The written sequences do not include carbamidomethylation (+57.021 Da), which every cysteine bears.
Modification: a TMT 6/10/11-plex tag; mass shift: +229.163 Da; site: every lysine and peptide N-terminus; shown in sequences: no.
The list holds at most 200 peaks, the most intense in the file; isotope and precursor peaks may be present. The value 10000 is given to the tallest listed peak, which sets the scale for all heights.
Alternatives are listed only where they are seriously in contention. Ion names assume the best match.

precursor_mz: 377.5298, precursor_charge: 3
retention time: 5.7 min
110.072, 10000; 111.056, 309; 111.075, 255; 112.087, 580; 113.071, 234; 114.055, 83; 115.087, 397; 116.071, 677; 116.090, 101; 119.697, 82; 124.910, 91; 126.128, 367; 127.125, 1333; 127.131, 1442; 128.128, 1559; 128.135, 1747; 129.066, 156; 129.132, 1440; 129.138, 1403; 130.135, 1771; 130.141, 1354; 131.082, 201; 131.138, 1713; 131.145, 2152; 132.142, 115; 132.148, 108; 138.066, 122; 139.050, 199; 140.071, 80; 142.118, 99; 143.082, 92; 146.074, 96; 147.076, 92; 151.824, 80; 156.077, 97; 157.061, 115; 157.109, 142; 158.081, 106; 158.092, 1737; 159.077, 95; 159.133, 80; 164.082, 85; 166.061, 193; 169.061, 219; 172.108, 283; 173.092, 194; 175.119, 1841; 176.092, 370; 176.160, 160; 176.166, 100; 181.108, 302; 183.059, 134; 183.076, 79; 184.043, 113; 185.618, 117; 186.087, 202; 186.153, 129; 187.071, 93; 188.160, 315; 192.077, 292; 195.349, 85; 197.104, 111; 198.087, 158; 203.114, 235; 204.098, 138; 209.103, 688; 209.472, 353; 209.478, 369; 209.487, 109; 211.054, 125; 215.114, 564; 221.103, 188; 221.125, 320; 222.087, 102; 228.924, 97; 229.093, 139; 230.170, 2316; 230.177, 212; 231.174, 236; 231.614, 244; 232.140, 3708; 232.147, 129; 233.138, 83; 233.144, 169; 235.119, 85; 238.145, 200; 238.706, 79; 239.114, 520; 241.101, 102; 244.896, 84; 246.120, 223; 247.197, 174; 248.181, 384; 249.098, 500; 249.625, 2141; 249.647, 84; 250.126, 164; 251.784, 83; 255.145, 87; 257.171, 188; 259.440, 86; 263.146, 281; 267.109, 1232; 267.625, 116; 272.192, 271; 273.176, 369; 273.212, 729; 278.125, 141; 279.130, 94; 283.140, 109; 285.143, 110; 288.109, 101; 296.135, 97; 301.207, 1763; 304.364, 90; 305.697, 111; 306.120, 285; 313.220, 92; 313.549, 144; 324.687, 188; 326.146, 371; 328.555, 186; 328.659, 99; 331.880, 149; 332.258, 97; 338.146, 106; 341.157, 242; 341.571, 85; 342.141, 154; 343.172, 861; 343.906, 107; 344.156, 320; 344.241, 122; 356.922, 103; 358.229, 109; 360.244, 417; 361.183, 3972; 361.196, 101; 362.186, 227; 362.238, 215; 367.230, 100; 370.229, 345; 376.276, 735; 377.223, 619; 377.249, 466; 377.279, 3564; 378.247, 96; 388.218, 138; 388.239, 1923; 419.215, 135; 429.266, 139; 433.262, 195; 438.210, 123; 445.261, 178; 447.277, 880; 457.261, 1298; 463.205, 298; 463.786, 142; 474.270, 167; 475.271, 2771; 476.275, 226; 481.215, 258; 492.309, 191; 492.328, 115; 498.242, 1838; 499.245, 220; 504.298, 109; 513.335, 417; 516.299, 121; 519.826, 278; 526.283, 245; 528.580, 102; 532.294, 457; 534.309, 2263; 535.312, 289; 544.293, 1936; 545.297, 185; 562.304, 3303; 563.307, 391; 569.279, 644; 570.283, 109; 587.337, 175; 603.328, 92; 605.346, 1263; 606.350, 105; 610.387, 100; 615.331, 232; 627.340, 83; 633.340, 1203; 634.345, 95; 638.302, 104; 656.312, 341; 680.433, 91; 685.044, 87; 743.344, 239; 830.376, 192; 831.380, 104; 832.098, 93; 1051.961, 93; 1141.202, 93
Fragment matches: imm H = 110.07; imm H isotope = 111.08; imm R-NH3 = 112.09; reporter ion = 126.13; reporter ion = 127.13; reporter ion = 127.13; reporter ion = 128.13; reporter ion = 128.14; reporter ion = 129.13; reporter ion = 129.14; reporter ion = 130.14; reporter ion = 130.14; int. SA-CO = 131.08; reporter ion = 131.14; reporter ion = 131.15; reporter ion isotope = 132.14; reporter ion isotope = 132.15; y1-H2O+ = 157.11; y1-NH3+ = 158.09; int. SA = 159.08; int. EG-H2O = 169.06; y1+ = 175.12; int. AH-CO = 181.11; int. EG = 187.07; int. AH = 209.10; y2-NH3+ = 215.11; cleaved tag = 230.17; cleaved tag isotope = 231.17; y2+ = 232.14; y2+ isotope = 233.14; int. HE-CO = 239.11; int. HE-H2O = 249.10; y4++ = 249.63; y4++ isotope = 250.13; int. HE = 267.11; a1+ = 273.21; int. SAH-H2O = 278.13; y5++ = 285.14; int. SAH = 296.14; b1+ = 301.21; y6++ = 328.66; int. AHE = 338.15; y3-H2O+ = 343.17; y3-NH3+ = 344.16; a2+ = 360.24; y3+ = 361.18; y3+ isotope = 362.19; b2-H2O+ = 370.23; b2+ = 388.24; a3+ = 447.28; b3-H2O+ = 457.26; b3+ = 475.27; b3+ isotope = 476.28; y4-NH3+ = 481.22; y4+ = 498.24; y4+ isotope = 499.25; a4+ = 534.31; a4+ isotope = 535.31; b4-H2O+ = 544.29; b4-H2O+ isotope = 545.30; b4+ = 562.30; b4+ isotope = 563.31; y5+ = 569.28; y5+ isotope = 570.28; a5+ = 605.35; a5+ isotope = 606.35; b5-H2O+ = 615.33; b5+ = 633.34; b5+ isotope = 634.35; y6-H2O+ = 638.30; y6+ = 656.31; y7+ = 743.34; y8+ = 830.38; y8+ isotope = 831.38
ID: ASSSAHEGR 99%
Formula: C42[13C]4H76N15[15N]O17 | Precursor mass error: -0.3 ppm | Bonds covered: 8 of 8 | Protein match: Arginine-glutamic acid dipeptide repeats protein (RERE, Q9P2R6) | Position in protein: 1208-1216 | Species: Homo sapiens | Order taken from the database: none

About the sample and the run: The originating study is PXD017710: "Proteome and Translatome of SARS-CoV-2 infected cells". The biological source of the sample is Homo sapiens. Peptides were generated by digestion with trypsin. Precursors were fragmented using HCD; instrument: Q Exactive HF.